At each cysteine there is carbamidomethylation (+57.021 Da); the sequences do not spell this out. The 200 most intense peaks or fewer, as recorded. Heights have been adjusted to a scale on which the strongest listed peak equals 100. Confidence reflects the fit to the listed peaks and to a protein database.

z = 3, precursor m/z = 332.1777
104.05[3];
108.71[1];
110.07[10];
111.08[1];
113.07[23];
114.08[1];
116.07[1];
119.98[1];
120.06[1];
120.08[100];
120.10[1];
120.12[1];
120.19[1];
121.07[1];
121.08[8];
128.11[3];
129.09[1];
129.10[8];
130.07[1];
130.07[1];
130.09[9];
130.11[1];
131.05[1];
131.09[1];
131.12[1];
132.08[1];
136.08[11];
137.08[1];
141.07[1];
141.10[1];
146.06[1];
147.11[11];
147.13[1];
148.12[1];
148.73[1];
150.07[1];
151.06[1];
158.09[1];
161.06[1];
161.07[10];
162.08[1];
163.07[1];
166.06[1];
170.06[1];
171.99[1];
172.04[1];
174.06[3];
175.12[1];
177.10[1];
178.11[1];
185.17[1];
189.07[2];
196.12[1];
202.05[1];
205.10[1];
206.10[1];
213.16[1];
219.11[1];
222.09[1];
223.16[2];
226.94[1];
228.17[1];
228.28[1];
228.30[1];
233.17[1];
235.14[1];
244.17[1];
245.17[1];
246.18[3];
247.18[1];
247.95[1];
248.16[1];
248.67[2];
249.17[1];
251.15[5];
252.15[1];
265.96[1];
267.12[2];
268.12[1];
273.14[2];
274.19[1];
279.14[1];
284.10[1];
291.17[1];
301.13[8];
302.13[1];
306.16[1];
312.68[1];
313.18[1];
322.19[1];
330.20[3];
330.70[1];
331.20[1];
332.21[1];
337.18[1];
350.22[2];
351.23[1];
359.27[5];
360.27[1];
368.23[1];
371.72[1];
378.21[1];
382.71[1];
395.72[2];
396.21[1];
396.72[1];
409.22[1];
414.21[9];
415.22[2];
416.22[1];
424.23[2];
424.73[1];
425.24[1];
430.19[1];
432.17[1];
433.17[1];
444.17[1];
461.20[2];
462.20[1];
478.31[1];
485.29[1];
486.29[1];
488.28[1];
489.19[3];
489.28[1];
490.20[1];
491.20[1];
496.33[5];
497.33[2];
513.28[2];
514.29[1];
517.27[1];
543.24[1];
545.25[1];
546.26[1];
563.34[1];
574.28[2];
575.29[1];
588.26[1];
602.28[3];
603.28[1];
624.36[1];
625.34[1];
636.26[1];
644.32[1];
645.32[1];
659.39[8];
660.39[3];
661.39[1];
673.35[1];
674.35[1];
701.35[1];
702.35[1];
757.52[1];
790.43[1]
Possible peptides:
- FGMYHLVK, confident
Elemental formula: C48H71N11O10S
Explained intensity: 75%
Backbone bonds with an ion: 7 of 7
Cleavage: one end was not made by the enzyme
Residues the ladder does not order: none
Assignments: imm(M) at 104.05, imm(H) at 110.07, imm(H) iso1 at 111.08, imm(F) at 120.08, y1-H2O+ at 129.10, y1-NH3+ at 130.09, y1-NH3+ iso1 at 131.09, imm(Y) at 136.08, imm(Y) iso1 at 137.08, y1+ at 147.11, y1+ iso1 at 148.12, GM-CO internal at 161.07, GM-CO internal iso1 at 162.08, a2+ at 177.10, a2+ iso1 at 178.11, LV-CO internal at 185.17, GM internal at 189.07, b2+ at 205.10, b2+ iso1 at 206.10, LV internal at 213.16, HL-CO internal at 223.16, y2-H2O+ at 228.17, y2+ at 246.18, y2+ iso1 at 247.18, y4++ at 248.67, y4++ iso1 at 249.17, HL internal at 251.15, HL internal iso1 at 252.15, YH-CO internal at 273.14, YH internal at 301.13, YH internal iso1 at 302.13, y5++ at 330.20, y5++ iso1 at 330.70, y5++ iso2 at 331.20, HLV internal at 350.22, HLV internal iso1 at 351.23, y3+ at 359.27, y3+ iso1 at 360.27, y6++ at 395.72, y6++ iso1 at 396.21, y6++ iso2 at 396.72, YHL internal at 414.21, YHL internal iso1 at 415.22, YHL internal iso2 at 416.22, y7++ at 424.23, y7++ iso1 at 424.73, y7++ iso2 at 425.24, MYH internal at 432.17, MYH internal iso1 at 433.17, y4-H2O+ at 478.31, GMYH internal at 489.19, GMYH internal iso1 at 490.20, GMYH internal iso2 at 491.20, y4+ at 496.33, y4+ iso1 at 497.33, YHLV internal at 513.28, YHLV internal iso1 at 514.29, b5+ at 636.26, y5+ at 659.39, y5+ iso1 at 660.39, y5+ iso2 at 661.39, y6+ at 790.43

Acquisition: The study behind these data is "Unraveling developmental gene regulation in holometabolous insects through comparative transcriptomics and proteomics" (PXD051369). The sample is from Bombyx mori. Recorded for this sample: material: whole animal; time: pupa, day 3 post-pupation; stage: pupa. Enzyme: trypsin. The measurements used Orbitrap Exploris 480 as the mass spectrometer and HCD for fragmentation.